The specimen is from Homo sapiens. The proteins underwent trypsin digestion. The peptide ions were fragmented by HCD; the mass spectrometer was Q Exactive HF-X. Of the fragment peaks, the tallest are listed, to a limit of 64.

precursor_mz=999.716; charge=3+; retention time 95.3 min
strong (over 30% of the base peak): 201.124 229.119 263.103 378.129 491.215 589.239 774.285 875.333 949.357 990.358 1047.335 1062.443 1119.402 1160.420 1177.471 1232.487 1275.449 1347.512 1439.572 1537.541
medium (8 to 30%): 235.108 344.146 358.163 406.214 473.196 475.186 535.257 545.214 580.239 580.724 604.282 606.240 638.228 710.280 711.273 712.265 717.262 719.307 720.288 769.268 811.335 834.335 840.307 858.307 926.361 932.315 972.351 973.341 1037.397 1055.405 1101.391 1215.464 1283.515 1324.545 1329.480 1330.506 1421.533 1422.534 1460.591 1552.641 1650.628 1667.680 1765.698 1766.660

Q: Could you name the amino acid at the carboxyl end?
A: It is asparagine (N).

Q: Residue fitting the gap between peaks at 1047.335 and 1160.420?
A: The difference is 113.085, which corresponds to leucine or isoleucine (L/I), residue mass 113.084.

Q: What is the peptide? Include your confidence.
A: R(+6.02)NEES(+79.97)DDDLDFDIDLEDTGGDHQM(+15.99)N, probability 99%

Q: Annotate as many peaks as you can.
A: b10 (1275.449), y9 (990.358), y10 (1119.402), b12 (1537.541), b10-H3PO4 (1177.471), b9 (1160.420), b8 (1047.335), y12 (1347.512), b12-H3PO4 (1439.572), y7 (774.285), y8 (875.333), b8-H3PO4 (949.357), int DL (229.119), int DL-CO (201.124), int DFD (378.129), b9-H3PO4 (1062.443), int DF (263.103), b10-H3PO4 2+ (589.239), y11 (1232.487), int DLDF (491.215), int DDL (344.146), y4 (545.214), y10-H2O (1101.391), b10 2+ (638.228), b4 (535.257), int DF-CO (235.108), y6 (717.262), y12-CH4SO (1283.515), b14-H3PO4 (1667.680), b7-H3PO4 (834.335), b7 (932.315), b12-H3PO4 2+ (720.288), y10-CH4SO (1055.405), b11-H3PO4 (1324.545), y9-CH4SO (926.361), y9-H2O (972.351), y9-NH3 (973.341), b8-H3PO4 2+ (475.186), b6-H3PO4 (719.307), b12 2+ (769.268), b13-H3PO4 (1552.641), y7-CH4SO (710.280), y11-NH3 (1215.464), y8-NH3 (858.307), b13 (1650.628), b5-H3PO4 (604.282), int DLE (358.163), y8-CH4SO (811.335), y13 (1460.591), b3 (406.214)

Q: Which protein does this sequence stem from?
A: Isoform 2 of Uncharacterized protein C9orf85 (C9orf85, Q96MD7-1), residues 133 to 157.

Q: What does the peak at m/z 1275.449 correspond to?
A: The identity of the m/z 1275.449 peak is b10: the first 10 residues (RNEESDDDLD), charge 1+.